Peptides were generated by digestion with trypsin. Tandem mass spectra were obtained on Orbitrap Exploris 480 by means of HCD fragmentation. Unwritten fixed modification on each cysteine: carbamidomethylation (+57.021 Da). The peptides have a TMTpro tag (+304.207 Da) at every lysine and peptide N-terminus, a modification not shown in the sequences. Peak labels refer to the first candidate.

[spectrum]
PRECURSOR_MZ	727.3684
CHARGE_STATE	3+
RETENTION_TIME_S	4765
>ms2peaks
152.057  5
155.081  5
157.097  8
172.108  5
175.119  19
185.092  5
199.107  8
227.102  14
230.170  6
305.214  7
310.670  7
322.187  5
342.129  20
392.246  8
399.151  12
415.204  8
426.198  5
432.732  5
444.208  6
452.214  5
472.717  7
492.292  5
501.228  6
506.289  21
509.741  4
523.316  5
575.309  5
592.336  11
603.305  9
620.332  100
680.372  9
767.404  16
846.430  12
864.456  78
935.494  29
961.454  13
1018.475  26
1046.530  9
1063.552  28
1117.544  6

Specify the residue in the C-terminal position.
Residue: arginine (R).

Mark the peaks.
y1 at 175.12; y2 at 322.19; y4 at 492.29; y6 at 680.37; y7 at 767.40; y8 at 864.46; y8++ at 432.73; y9 at 935.49; y10 at 1063.55; b1 at 392.25; b2 at 506.29; b3 at 620.33; b5 at 846.43; b6 at 961.45; b7 at 1018.48; b8 at 1117.54; y10-NH3 at 1046.53; b3-NH3 at 603.31; a3 at 592.34; internal GV at 157.10; internal PS at 185.09; internal PE-CO at 199.11; internal PE at 227.10; internal PED at 342.13; internal PEDG at 399.15; internal PSSTA at 444.21; cleaved tag at 305.21

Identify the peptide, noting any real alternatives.
SNNPEDGVQAPSSTAVFR
Confidence: 99%

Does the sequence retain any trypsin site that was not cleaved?
Missed sites: 0.